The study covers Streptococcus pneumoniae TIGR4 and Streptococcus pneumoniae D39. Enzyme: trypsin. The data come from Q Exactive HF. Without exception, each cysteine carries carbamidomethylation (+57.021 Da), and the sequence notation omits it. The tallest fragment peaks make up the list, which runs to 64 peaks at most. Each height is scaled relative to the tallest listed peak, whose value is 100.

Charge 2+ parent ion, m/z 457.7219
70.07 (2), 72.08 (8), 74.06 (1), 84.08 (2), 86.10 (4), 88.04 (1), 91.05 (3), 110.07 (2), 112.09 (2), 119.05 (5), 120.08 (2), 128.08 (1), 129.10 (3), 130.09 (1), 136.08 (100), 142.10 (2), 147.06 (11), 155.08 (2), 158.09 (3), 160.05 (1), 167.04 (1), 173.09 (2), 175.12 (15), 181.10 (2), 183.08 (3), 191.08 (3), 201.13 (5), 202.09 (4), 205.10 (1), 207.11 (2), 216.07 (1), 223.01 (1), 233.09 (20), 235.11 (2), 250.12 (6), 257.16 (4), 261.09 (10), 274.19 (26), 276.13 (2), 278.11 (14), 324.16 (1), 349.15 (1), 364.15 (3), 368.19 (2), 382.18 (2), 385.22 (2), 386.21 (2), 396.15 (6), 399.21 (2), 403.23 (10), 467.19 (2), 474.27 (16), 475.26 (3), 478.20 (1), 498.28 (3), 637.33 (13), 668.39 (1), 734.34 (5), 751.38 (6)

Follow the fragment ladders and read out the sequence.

The precursor ion at m/z 457.7219 carries charge 2+, so its neutral mass is 913.429 Da.

y series, read from the C-terminus, beginning at water plus a proton (19.018):
y1 175.12: +156.10 = R
y2 274.19: +99.07 = V
y3 403.23: +129.04 = E
y4 474.27: +71.04 = A
y5 637.33: +163.06 = Y
y6 751.38: +114.05 = N
The gap from the last y ion to the whole peptide (MH+) is 163.06, which corresponds to Y

Result: YNYAEVR, 913.429 Da (calculated).

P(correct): 0.99
Ions assigned: 72.08 -> immonium V | 112.09 -> immonium R-NH3 | 136.08 -> immonium Y | 158.09 -> y1-NH3 | 175.12 -> y1 | 207.11 -> int YA-CO | 235.11 -> int YA | 250.12 -> a2 | 257.16 -> y2-NH3 | 261.09 -> b2-NH3 | 274.19 -> y2 | 278.11 -> b2 | 349.15 -> int NYA | 364.15 -> int YAE | 385.22 -> y3-H2O | 386.21 -> y3-NH3 | 403.23 -> y3 | 474.27 -> y4 | 478.20 -> int NYAE | 637.33 -> y5 | 734.34 -> y6-NH3 | 751.38 -> y6